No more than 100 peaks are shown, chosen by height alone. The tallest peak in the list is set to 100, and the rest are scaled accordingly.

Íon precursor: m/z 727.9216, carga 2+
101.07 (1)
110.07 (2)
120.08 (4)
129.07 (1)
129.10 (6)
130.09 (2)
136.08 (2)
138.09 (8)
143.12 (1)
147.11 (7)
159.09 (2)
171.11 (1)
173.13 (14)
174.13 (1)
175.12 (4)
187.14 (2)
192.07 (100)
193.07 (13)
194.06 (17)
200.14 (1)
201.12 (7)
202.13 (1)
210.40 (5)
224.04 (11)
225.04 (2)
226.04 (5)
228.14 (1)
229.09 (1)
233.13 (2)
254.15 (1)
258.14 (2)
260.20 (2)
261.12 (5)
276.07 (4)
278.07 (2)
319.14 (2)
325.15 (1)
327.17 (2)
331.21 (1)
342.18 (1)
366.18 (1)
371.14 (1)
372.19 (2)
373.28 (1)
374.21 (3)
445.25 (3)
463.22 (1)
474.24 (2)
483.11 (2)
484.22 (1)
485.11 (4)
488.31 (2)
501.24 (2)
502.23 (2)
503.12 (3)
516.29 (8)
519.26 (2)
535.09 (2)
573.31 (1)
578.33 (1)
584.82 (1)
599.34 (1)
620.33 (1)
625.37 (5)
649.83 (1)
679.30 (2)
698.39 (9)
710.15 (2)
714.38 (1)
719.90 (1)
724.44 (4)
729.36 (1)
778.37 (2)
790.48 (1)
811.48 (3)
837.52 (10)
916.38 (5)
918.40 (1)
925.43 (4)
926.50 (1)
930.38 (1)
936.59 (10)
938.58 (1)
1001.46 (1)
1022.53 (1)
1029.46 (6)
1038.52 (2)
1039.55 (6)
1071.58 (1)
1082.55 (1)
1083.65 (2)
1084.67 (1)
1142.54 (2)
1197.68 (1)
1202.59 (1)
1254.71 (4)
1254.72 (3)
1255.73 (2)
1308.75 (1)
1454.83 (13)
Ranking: {"SLGNFVLVHDIIK": "99%"}
Theoretical neutral mass: 1453.8293 Da | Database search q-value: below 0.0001 | Species: Bacillus subtilis | Stretches of unproven order: S1-L2
Matched peaks:
173.13 → a2+
1454.83 → parent+
936.59 → y8+
837.52 → y7+
201.12 → b2+
147.11 → y1+
129.10 → y1-H2O+
625.37 → y5+
724.44 → y6+
120.08 → immonium F
1254.72 → y11+
130.09 → y1-NH3+
488.31 → y4+
519.26 → b5+
260.20 → y2+
372.19 → b4+
319.14 → int GNF
501.24 → b5-H2O+
110.07 → immonium H
502.23 → b5-NH3+
1255.73 → y11+ isotope
258.14 → b3+
373.28 → y3+
366.18 → int HDI
174.13 → a2+ isotope
714.38 → b7-NH3+
202.13 → b2+ isotope

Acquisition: Sample origin: Bacillus subtilis subsp. subtilis str. 168. Experimental condition: strain: 168. Protein digestion was performed with trypsin. The spectra were recorded on Q Exactive.